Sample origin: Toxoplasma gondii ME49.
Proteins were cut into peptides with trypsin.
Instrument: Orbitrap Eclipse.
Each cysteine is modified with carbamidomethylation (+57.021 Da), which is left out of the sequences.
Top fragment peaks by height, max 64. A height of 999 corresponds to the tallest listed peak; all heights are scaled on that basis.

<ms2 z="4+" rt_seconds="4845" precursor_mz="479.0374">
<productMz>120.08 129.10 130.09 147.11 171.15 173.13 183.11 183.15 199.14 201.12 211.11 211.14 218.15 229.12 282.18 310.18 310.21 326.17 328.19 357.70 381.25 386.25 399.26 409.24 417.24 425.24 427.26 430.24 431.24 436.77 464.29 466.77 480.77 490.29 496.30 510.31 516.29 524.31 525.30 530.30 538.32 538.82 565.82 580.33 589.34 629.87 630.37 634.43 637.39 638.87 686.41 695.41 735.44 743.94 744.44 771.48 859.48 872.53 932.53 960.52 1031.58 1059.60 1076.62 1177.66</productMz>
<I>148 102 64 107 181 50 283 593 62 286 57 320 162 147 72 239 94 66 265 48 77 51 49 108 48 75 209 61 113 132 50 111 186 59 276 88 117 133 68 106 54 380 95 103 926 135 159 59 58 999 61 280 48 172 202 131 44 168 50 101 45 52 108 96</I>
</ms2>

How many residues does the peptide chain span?
17 residues.

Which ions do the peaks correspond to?
147.11: y1 +K
218.15: y2 +A
464.29: y4 +FV
634.43: y5 +K(+42.05)
771.48: y6 +H
386.25: y6++
872.53: y7 +T
436.77: y7++
510.31: y8++ +F
1076.62: y9 +G
538.82: y9++
1177.66: y10 +T
589.34: y10++
638.87: y11++ +V
695.41: y12++ +I
743.94: y13++ +P
496.30: y13+++
229.12: b2 +EV
328.19: b3 +V
427.26: b4 +V
524.31: b5 +P
637.39: b6 +I
129.10: y1-H2O
130.09: y1-NH3
1059.60: y9-NH3
530.30: y9-NH3++
580.33: y10-H2O++
629.87: y11-H2O++
686.41: y12-H2O++
735.44: y13-NH3++
211.11: b2-H2O
310.18: b3-H2O
409.24: b4-H2O
201.12: a2
399.26: a4
171.15: int VV-CO
183.15: int PI-CO
199.14: int VV
211.14: int PI
310.21: int VPI
120.08: imm(F)
630.37: y11-H2O++ isotope
744.44: y13++ isotope

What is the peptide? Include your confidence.
EVVVPIVTGFTHK(+42.05)FVAK - 0.90

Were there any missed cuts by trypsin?
Zero missed sites.

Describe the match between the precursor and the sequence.
The expected m/z is 479.0369, making the error +1.0 ppm.

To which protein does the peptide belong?
Alveolin domain containing intermediate filament IMC6 (IMC6, S8F8Q1), residues 192 to 208.

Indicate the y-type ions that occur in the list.
y1, y2, y4, y5, y6, y7, y8, y9, y10, y11, y12 and y13.